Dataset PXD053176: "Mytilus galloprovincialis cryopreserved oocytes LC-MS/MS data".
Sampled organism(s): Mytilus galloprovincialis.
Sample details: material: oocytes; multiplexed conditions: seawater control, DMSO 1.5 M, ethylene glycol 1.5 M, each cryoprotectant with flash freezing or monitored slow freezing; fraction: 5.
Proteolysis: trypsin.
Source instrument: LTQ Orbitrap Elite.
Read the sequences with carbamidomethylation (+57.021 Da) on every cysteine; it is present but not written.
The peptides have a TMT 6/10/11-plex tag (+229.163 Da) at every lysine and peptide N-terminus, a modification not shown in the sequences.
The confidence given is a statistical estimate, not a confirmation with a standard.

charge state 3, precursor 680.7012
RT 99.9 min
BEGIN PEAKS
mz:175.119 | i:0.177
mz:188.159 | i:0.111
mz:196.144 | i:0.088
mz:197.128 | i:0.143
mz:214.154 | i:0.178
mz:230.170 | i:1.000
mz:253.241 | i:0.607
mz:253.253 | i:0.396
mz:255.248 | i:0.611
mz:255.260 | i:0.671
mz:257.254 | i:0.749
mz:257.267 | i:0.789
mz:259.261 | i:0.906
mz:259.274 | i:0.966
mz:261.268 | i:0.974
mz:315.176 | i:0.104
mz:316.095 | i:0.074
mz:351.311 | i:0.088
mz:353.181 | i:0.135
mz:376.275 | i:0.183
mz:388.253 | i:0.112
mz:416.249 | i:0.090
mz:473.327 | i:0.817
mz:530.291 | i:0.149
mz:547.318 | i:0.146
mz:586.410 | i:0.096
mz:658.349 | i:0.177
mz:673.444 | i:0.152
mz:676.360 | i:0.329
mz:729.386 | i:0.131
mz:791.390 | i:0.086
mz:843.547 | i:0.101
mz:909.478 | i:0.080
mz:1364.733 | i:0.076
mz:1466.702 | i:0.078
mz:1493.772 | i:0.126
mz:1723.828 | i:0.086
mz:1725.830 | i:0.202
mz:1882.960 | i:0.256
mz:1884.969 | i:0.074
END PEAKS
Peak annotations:
m/z 175.119: y1 +R
m/z 547.318: y5
m/z 676.360: y6 +E
m/z 791.390: y7 +D
m/z 416.249: b1 +W
m/z 530.291: b2 +N
m/z 658.349: b3 +Q
m/z 729.386: b4 +A
m/z 1364.733: b7 +YKD
m/z 1493.772: b8 +E
m/z 388.253: a1
m/z 230.170: intact tag
Peptide candidates:
1) WNQAYKDEVVSSR [90%]
Elemental formula: C85[13C]8H144N22[15N]2O27
Theoretical neutral mass: 2039.0842 Da
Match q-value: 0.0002
Protein: NAD-dependent epimerase/dehydratase domain-containing protein (MGAL_10B060892, A0A8B6BS41)
Residues: 70-82
Species: Mytilus galloprovincialis
Neutral mass: 2039.082 Da